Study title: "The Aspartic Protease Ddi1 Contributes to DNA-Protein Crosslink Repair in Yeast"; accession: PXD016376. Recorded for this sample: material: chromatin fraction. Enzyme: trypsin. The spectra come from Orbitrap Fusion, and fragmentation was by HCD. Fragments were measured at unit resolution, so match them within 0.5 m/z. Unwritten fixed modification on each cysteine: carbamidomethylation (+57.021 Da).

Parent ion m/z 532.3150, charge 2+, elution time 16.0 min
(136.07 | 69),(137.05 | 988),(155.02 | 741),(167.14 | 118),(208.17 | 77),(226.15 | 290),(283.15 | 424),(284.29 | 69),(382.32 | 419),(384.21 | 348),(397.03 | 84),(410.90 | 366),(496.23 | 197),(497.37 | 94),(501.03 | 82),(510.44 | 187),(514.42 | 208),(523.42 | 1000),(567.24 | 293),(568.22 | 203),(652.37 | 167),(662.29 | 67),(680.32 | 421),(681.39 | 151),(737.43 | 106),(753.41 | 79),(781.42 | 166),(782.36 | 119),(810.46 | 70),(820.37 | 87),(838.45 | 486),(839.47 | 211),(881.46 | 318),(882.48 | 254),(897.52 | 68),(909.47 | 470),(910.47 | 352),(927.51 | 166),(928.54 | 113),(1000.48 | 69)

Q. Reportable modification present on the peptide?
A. Yes. Reportable: a heavy SILAC label on R1 and a heavy SILAC label on K10.

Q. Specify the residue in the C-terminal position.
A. It is lysine (K).

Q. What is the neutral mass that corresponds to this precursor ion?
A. Using (m/z − 1.00728) × 2, the mass is 1062.615 Da.

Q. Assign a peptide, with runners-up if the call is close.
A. R(+10.01)TVEALTGAK(+8.01)
ID confidence: high, 99%
Not ruled out: none close

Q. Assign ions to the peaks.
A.
137.05	y1-H2O
155.02	y1
208.17	y2-H2O
226.15	y2
283.15	y3
384.21	y4
496.23	b4
523.42	parent-H2O²⁺
567.24	b5
652.37	a6
662.29	b6-H2O
680.32	b6
681.39	b6 iso1
753.41	a7
781.42	b7
810.46	a8
820.37	b8-H2O
838.45	b8
839.47	b8 iso1
897.52	y9
909.47	b9
910.47	b9 iso1

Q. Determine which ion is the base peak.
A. The m/z 523.42 peak is parent-H2O²⁺, meaning the whole peptide after loss of water.

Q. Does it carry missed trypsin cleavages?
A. None present.